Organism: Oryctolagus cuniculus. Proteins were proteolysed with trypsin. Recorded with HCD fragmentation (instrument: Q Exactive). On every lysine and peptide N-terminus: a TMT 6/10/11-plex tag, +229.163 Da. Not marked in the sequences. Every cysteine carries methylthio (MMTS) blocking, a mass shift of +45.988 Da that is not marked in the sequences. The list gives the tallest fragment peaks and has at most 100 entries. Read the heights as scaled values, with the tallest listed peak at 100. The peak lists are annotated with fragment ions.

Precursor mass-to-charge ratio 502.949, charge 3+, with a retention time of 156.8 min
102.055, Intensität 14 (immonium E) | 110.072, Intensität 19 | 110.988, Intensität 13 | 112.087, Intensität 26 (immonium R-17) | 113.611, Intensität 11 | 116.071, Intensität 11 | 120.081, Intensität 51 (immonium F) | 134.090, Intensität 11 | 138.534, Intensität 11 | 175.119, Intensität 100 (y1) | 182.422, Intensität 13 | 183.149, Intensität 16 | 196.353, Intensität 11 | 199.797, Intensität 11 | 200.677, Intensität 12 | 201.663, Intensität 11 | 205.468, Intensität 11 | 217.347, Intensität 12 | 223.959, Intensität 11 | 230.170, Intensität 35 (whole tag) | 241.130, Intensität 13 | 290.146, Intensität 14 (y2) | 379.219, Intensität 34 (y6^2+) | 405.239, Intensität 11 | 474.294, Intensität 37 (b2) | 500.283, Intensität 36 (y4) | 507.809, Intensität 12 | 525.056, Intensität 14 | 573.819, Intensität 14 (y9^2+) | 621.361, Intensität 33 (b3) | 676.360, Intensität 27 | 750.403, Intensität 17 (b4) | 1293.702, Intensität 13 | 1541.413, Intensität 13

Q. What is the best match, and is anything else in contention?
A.
1. MLFETRPLDR (0.99)